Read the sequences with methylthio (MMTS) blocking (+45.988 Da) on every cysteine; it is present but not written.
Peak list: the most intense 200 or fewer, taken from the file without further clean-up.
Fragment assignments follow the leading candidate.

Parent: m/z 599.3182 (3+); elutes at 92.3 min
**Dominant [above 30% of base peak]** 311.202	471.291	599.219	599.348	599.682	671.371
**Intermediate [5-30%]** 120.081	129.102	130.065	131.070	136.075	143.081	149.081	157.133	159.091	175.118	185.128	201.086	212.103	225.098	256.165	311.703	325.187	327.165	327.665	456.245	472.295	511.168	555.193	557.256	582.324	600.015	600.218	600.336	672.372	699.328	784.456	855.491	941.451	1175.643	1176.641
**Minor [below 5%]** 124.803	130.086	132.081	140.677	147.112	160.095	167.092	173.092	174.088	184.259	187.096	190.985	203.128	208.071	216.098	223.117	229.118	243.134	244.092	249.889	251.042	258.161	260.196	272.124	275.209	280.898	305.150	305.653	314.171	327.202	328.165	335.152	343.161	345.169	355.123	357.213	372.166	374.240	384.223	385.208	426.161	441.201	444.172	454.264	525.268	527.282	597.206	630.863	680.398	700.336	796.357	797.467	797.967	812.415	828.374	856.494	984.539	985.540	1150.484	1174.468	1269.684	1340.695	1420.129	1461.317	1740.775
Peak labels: 147.11 (y1), 260.20 (y2), 374.24 (y3), 471.29 (y4), 671.37 (y6), 784.46 (y7), 855.49 (y8), 984.54 (y9), 1340.70 (y13), 143.08 (b2), 256.17 (b3), 327.20 (b4), 456.25 (b5), 527.28 (b6), 699.33 (b8), 812.42 (b9), 941.45 (b10), 129.10 (y1-H2O), 130.09 (y1-NH3), 357.21 (y3-NH3), 454.26 (y4-NH3), 582.32 (y5-H2O), 384.22 (y7-NH3 2+), 244.09 (int AGD), 272.12 (int AEA), 314.17 (int IAE), 325.19 (int PNL), 385.21 (int AIAE), 472.30 (y4 M+1), 672.37 (y6 M+1), 700.34 (b8 M+1), 856.49 (y8 M+1), 985.54 (y9 M+1)
Ranked matches:
#1 AAIAEAGDLEAIAEPNLK (prob. 99%)
Elemental formula: C78H130N20O28 | Calculated monoisotopic mass: 1794.9363 Da | Precursor mass error: -2.0 ppm | Matched intensity: 27% | Backbone bonds with an ion: 14 of 17 | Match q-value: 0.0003 | Protein: WW domain-containing protein (AXG93_3105s1270, A0A176WJK8) | Position in protein: 881-898 | Precursor neutral mass: 1794.933 Da

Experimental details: Species of origin: Marchantia polymorpha. Digested with trypsin. Measured on Orbitrap Exploris 480 (HCD).